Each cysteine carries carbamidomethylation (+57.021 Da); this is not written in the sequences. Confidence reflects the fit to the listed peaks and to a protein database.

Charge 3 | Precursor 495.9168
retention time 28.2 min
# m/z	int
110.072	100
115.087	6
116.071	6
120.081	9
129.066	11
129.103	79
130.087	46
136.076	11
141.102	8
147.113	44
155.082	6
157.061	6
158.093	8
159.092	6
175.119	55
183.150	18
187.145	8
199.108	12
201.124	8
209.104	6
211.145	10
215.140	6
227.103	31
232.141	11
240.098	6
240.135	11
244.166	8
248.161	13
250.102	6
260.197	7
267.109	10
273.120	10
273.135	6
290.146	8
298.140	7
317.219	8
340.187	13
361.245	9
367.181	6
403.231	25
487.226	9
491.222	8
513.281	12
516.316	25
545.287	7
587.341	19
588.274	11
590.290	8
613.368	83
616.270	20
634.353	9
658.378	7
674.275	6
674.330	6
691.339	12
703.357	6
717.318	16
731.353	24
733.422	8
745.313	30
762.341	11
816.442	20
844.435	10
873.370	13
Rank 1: AGSRDEEQPLLDR
How sure: very strong, 99%
Chemical formula: C60H100N20O24
Error: +4.5 ppm
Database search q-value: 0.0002
From protein: SUN domain-containing protein 1 (Sun1, Q9D666)
Protein positions: 598-610
Order taken from the database: A1-G2, S3-D5
Assigned peaks:
613.368 y5
175.119 y1
745.313 b7
403.231 y3
516.316 y4
616.270 b6
717.318 a7
873.370 b8
588.274 a6
129.066 b2
273.120 y2-NH3
487.226 b5
590.290 b11-NH3++
158.093 y1-NH3
290.146 y2

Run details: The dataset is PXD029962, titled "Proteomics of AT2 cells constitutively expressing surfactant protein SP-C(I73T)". The sample was sourced from Mus musculus. Recorded for this sample: strain: C57BL/6J; material: isolated lung alveolar type 2 cells; genotype: Sftpc I73T knock-in with Emc3 deletion in AT2 cells (I73T/CreERT;Emc3 flox/flox). Digestion enzyme: trypsin. The mass spectrometer used was Q Exactive HF, with HCD as the fragmentation method.